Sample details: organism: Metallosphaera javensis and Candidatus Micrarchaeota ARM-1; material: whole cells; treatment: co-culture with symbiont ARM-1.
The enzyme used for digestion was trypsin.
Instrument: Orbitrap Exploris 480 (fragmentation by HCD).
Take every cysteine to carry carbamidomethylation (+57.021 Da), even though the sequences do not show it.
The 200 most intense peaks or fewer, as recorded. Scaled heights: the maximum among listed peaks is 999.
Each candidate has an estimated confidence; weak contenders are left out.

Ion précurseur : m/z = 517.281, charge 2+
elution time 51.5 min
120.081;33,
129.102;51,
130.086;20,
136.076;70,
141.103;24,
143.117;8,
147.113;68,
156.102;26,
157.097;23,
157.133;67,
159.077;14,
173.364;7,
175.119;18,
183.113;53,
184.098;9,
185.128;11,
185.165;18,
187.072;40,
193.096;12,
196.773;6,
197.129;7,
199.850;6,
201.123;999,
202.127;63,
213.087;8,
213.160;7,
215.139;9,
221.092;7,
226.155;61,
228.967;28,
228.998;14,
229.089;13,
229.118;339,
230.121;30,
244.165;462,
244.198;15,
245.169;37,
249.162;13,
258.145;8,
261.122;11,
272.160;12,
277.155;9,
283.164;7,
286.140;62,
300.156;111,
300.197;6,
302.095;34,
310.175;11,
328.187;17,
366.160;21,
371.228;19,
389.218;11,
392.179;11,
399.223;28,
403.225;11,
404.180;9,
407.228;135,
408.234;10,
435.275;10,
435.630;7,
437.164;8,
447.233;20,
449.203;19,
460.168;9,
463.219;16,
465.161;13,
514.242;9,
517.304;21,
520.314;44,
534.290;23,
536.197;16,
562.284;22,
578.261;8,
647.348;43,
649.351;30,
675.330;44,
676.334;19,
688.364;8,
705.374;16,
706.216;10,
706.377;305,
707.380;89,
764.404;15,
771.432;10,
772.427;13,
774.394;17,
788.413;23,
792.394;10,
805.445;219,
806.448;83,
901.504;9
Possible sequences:
1. DLVGEIYPK, probability 99%
Modified residues: none; Explained intensity: 80%; Backbone bonds with an ion: 7 of 8; Precursor neutral mass: 1032.547 Da; Residues the ladder does not order: D1-L2
Assignments:
m/z 147.113: y1
m/z 244.165: y2
m/z 407.228: y3
m/z 520.314: y4
m/z 649.351: y5
m/z 706.377: y6
m/z 805.445: y7
m/z 403.225: y7++
m/z 229.118: b2
m/z 328.187: b3
m/z 129.102: y1-H2O
m/z 130.086: y1-NH3
m/z 226.155: y2-H2O
m/z 389.218: y3-H2O
m/z 688.364: y6-H2O
m/z 788.413: y7-NH3
m/z 901.504: y8-NH3
m/z 310.175: b3-H2O
m/z 201.123: a2
m/z 157.097: internal VG
m/z 159.077: internal GE-CO
m/z 185.165: internal LV-CO
m/z 187.072: internal GE
m/z 213.160: internal LV
m/z 249.162: internal IY-CO
m/z 261.122: internal YP
m/z 277.155: internal IY
m/z 286.140: internal VGE
m/z 300.156: internal GEI
m/z 399.223: internal LVGE
m/z 463.219: internal GEIY
m/z 136.076: immonium Y
m/z 202.127: a2 iso1
m/z 230.121: b2 iso1
m/z 245.169: y2 iso1
m/z 408.234: y3 iso1
m/z 707.380: y6 iso1
m/z 806.448: y7 iso1